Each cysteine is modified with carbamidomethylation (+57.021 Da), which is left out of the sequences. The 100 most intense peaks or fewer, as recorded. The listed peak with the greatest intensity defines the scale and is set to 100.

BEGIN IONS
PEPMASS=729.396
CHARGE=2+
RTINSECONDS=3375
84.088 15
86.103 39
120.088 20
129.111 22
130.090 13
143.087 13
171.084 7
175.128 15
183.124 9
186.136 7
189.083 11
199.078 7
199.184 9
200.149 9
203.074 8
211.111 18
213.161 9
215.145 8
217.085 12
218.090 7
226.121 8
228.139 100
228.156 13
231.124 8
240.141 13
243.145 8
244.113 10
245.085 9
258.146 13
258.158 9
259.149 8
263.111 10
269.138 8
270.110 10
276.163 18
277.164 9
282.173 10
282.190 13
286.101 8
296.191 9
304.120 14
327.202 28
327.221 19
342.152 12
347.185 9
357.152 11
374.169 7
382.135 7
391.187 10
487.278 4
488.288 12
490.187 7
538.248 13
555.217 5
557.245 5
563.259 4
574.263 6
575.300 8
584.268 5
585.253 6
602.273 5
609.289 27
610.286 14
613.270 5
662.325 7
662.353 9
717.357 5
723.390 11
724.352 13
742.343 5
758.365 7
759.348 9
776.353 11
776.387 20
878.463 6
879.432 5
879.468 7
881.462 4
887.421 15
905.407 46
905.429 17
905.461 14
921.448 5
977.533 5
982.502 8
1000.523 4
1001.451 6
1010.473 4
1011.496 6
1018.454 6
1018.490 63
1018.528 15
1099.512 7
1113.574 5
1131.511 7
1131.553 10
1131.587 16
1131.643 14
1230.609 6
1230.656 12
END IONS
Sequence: LNVLIENSSALER
Chance of being right: 99%
Molecular formula: C62H108N18O22
Monoisotopic mass: 1456.7886 Da
Intensity explained: 27%
Source protein: Endonuclease MutS2 (mutS2, O25338)
Neutral mass: 1456.777 Da
Identified fragments:
immonium R 129.111
b2-NH3 211.111
b2 228.139
b3 327.202
y4 488.288
y5 575.300
y6 662.353
y7-H2O 758.365
y7-NH3 759.348
y7 776.387
y8-H2O 887.421
y8 905.429
y9-H2O 1000.523
y9-NH3 1001.451
y9 1018.528
y10-H2O 1113.574
y10 1131.587
y11 1230.656
Likely co-fragmented peptide: AATDSMGVIAFDEK [z=2] - y3 391.187, y4 538.248, y5 609.289, y8 878.463

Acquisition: Experimental condition: organism: Helicobacter pylori. Proteins were cut into peptides with trypsin.